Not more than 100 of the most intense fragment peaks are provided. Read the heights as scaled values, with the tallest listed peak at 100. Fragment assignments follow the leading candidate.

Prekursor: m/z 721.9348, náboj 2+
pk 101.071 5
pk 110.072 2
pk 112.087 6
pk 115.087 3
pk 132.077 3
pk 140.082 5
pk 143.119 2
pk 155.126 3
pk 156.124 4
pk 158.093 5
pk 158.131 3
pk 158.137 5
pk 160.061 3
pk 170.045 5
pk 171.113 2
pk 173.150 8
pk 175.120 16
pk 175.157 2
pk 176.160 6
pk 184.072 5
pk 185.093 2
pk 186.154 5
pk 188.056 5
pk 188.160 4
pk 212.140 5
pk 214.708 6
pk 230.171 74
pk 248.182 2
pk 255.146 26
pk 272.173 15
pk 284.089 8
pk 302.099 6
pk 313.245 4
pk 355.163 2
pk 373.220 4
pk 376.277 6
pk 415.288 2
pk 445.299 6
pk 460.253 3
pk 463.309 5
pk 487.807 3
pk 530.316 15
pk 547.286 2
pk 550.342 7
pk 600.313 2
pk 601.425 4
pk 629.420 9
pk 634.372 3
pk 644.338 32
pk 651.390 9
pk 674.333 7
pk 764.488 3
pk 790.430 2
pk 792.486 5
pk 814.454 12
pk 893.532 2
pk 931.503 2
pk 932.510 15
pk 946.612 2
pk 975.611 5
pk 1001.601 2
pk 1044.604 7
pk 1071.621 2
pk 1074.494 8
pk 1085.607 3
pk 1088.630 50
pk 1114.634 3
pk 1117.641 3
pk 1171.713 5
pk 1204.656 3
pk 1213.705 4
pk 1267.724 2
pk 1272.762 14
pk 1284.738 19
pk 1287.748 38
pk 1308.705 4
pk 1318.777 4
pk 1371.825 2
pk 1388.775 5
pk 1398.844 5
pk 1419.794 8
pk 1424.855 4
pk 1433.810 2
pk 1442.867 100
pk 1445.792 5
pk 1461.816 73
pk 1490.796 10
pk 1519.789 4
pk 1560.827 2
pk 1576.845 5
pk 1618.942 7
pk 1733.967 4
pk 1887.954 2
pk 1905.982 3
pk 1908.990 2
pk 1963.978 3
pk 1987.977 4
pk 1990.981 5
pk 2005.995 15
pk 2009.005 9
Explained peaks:
- 143.119: a(2)
- 171.113: b(2)
- 230.171: intact tag
- 376.277: y(1)
- 445.299: y(2)-H2O
- 463.309: y(2)
- 550.342: y(3)
- 601.425: a(4)
- 629.420: b(4)
- 651.390: y(4)
- 764.488: a(5)
- 792.486: b(5)
- 814.454: y(5)
- 893.532: b(6)
- 1171.713: y(6)
- 1272.762: y(7)
- 1371.825: y(8)
- 1442.867: precursor
Best hit: AVTK[+229.1629]YTSSK[+229.1629]
Chance of being right: 90%
Next best: -
Calculated mass: 1441.8546 Da
Precursor mass error: +0.3 ppm
Backbone bonds with an ion: 8 of 8
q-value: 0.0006
Observed mass: 1441.855 Da

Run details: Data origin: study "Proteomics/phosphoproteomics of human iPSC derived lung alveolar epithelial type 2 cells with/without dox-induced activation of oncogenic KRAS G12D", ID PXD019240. Material from Homo sapiens was analysed. Experimental condition: strain: iPSC line with NKX2-1 GFP and SFTPC tdTomato reporters; material: iPSC-derived alveolar epithelial type 2 cells; genotype: doxycycline-inducible KRAS G12D in AAVS1; extract: whole proteome; tmt mix: doxycycline vs vehicle. The proteins underwent trypsin digestion. The experiment used Q Exactive HF-X as its mass spectrometer. The software merged each recognised isotope cluster into one peak at charge 1.